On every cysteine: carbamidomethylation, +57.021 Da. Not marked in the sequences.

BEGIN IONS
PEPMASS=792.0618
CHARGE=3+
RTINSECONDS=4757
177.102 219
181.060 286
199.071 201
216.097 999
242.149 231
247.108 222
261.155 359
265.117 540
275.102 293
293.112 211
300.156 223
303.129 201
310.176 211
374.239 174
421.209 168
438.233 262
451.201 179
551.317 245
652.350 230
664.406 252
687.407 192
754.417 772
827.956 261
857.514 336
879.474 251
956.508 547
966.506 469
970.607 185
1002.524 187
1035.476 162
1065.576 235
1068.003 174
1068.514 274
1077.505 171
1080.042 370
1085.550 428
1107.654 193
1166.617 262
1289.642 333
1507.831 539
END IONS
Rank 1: SQSSNDTFPTAMHIAVALEINK (confidence 0.90)
Calculated mass: 2373.1635 Da | Precursor error: +0.0 ppm | Bonds covered: 10 of 21 | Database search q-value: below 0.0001 | Measured neutral mass: 2373.164 Da
Peak assignments:
199.071 b2-NH3
216.097 b2
242.149 internal AVA
261.155 y2
303.129 b3
374.239 y3
687.407 y6
754.417 y14++
827.956 y15++
857.514 y8
970.607 y9
1080.042 y20++
1107.654 y10
1507.831 y14

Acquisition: The biological material was derived from Nasonia vitripennis. Peptides were produced with trypsin as the protease. Measurements were performed with Q Exactive HF as the instrument.